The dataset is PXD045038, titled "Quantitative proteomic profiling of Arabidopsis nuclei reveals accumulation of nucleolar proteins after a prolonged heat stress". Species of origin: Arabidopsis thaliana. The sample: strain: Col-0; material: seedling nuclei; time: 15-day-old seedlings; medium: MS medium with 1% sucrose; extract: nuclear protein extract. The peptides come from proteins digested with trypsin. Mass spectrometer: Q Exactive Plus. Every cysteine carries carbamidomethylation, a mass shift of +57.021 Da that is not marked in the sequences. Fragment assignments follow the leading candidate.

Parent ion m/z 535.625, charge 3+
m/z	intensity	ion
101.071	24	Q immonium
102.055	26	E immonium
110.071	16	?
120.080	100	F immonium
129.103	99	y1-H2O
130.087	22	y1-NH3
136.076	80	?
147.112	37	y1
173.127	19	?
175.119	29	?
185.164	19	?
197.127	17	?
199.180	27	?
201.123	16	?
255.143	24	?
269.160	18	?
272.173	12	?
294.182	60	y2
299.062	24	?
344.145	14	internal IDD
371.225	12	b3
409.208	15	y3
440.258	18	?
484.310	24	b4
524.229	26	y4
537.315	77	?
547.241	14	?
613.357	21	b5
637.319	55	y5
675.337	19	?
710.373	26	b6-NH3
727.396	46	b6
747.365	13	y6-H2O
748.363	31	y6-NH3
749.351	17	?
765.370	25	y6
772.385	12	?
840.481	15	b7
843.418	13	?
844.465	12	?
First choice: KLEIENIQIDDFK [99%]
Chemical formula: C72H117N17O24 | Calculated monoisotopic mass: 1603.8457 Da | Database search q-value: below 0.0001 | Neutral mass: 1603.853 Da | Residues the ladder does not order: K1-E3